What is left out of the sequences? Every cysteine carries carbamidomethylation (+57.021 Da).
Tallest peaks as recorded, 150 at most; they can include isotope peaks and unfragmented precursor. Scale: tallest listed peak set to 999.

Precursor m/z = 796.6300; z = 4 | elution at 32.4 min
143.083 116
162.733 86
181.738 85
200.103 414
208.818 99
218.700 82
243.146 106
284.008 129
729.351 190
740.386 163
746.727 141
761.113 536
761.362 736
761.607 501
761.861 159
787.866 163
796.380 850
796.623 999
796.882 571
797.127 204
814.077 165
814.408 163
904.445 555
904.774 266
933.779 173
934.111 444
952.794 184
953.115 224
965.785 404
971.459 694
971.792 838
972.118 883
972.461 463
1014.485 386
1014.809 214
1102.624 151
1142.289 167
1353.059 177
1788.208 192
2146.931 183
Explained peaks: 143.083 (b2); 200.103 (b3); 243.146 (y4-H2O^2); 796.380 (precursor^4); 904.445 (y26^3); 904.774 (y26^3 iso1); 971.459 (y29^3); 971.792 (y29^3 iso1)
First choice: AAGAGGSGSESDHTAPSGVGSSWRERPAGQLSR at M+1 (possible, 55%)

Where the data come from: Source organism: Homo sapiens. Proteolytic enzyme: trypsin. Fragmentation method: HCD.